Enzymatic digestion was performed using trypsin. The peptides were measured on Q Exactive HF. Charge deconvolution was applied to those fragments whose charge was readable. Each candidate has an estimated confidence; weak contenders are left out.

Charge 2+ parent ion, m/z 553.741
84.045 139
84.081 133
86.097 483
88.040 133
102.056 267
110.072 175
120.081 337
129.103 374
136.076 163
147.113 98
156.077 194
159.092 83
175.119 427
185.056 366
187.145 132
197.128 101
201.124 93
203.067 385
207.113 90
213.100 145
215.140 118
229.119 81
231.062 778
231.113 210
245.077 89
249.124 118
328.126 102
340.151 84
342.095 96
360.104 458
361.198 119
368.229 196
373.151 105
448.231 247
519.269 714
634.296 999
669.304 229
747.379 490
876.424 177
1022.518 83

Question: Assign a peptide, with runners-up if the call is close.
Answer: DDELDASWR
Confidence in the match: very strong, 99%

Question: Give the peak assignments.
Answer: 634.296: y5, 231.062: b2, 519.269: y4, 747.379: y6, 86.097: imm L/I, 360.104: b3, 175.119: y1, 203.067: a2, 102.056: imm E, 448.231: y3, 876.424: y7, 84.045: imm E-H2O, 88.040: a1, 361.198: y2, 342.095: b3-H2O, 201.124: LD-CO internal, 245.077: DE internal, 159.092: imm W, 229.119: LD internal

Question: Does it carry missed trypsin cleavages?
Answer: No, none.